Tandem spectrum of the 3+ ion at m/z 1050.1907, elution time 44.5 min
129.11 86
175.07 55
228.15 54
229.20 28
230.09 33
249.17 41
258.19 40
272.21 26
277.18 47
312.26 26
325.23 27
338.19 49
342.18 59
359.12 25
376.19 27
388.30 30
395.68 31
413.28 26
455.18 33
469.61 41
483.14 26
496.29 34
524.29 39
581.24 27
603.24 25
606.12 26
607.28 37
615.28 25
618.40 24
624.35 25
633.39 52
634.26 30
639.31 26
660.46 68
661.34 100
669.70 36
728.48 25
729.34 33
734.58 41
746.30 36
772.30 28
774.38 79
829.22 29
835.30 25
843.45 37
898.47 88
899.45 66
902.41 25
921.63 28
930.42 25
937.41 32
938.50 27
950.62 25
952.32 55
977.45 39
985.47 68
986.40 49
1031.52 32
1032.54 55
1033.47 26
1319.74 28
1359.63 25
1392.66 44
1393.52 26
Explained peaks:
129.11 y1-H2O
272.21 b3
376.19 y3
524.29 b5
607.28 y5
661.34 b6
729.34 y13++
774.38 b7
898.47 y8
921.63 y24+++
937.41 b8
985.47 y18++
1032.54 b9-H2O
1033.47 b9-H2O 13C
1319.74 b12-H2O
Suggested sequence: ALSDHHIYLEGTLLKPN(+0.98)M(+15.99)VTPGHAC(+57.02)TQK
Assignment confidence: 0.55
Alternative assignments: ALSDHHIYLEGTLLKPNM(+15.99)VTPGHAC(+57.02)TQK with an M+1 precursor [0.25]
Either deamidation, or the instrument picked a heavier isotope.
Precursor neutral mass: 3147.550 Da

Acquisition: organism=Homo sapiens. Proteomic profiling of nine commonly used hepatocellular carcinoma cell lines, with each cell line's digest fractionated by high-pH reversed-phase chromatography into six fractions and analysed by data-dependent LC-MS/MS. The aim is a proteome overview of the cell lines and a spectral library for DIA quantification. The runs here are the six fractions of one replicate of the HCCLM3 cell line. Sample conditions: run type: fraction series; strain: HCCLM3; material: cultured cells; health: hepatocellular carcinoma; medium: DMEM with 10% fetal bovine serum; extract: whole-cell lysate tryptic peptides, high-pH reversed-phase fractionated; fraction: 1. The enzyme used for digestion was trypsin. The measurements used Q Exactive HF as the mass spectrometer and HCD for fragmentation. Low-resolution MS/MS; allow 0.5 m/z on fragment masses.